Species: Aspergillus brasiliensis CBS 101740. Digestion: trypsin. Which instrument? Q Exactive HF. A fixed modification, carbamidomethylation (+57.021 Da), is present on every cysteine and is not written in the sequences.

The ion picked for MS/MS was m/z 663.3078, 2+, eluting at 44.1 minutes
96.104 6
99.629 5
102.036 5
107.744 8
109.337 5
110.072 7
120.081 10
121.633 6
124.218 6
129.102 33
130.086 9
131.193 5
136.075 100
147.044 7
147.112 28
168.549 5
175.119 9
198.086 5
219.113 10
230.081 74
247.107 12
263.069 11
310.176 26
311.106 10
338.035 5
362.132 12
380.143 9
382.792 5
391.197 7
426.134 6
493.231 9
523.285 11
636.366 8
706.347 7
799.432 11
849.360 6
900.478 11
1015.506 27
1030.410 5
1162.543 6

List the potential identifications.
YM[+15.9949]DTYLNVYK
Est. probability: 99%
Alternatives: n/a

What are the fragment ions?
y1 147.112 | y2 310.176 | y4 523.285 | y5 636.366 | y6 799.432 | y7 900.478 | y8 1015.506 | y9 1162.543 | b2 311.106 | b3 426.134 | y1-H2O 129.102 | y1-NH3 130.086 | b2-CH4SO 247.107 | b3-CH4SO 362.132 | internal M[+15.9949]D 263.069 | internal DTY 380.143 | internal YLN 391.197 | internal DTYL 493.231 | imm. Y 136.075

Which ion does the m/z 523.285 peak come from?
The identity of the m/z 523.285 peak is y4: the last 4 residues (NVYK), charge 1+.

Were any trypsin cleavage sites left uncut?
No.

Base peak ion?
The m/z 136.075 peak is imm. Y, meaning the immonium ion of tyrosine.